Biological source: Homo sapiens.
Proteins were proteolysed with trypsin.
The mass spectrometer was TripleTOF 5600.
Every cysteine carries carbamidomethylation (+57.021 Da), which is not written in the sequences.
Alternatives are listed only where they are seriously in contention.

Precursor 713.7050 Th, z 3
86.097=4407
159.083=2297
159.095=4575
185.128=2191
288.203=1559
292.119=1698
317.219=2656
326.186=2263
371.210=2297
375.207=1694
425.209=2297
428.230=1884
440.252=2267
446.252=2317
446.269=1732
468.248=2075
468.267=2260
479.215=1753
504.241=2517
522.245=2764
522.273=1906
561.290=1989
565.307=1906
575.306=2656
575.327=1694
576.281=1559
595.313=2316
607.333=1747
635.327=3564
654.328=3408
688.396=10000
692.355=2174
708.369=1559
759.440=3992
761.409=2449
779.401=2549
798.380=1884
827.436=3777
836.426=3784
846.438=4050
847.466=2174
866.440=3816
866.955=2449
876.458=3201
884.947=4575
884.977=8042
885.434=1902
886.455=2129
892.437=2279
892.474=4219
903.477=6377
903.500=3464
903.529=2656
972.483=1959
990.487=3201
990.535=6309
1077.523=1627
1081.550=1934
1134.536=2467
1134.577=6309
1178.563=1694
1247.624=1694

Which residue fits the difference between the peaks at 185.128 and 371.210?
Gap: 186.082 | Match: tryptophan (W) | Residue mass: 186.079

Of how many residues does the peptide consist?
It has 21 residues.

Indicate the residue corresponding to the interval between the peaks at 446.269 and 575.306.
The gap comes to 129.037. The residue that fits is glutamate (E), residue mass 129.043.

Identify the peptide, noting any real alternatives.
1) IAWPPPTELGSSGSALEEGIK: 99%

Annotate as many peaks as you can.
86.10 Imm-L/I | 185.13 b(2) | 317.22 y(3) | 371.21 b(3) | 446.27 y(4) | 468.27 b(4) | 565.31 b(5) | 575.31 y(5) | 595.31 internal PPTELG | 688.40 y(6) | 759.44 y(7) | 779.40 y(16)-NH3++ | 827.44 y(17)-H2O++ | 836.43 y(17)++ | 884.95 y(18)++ | 886.46 y(9)-NH3 | 903.48 y(9) | 972.48 y(10)-H2O | 1077.52 y(11) | 1134.58 y(12) | 1247.62 y(13)

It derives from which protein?
LIM domain and actin-binding protein 1 (LIMA1, Q9UHB6), residues 530 to 550.

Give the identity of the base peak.
m/z: 688.396 | Ion: y(6) | Description: the last 6 residues (LEEGIK), charge 1+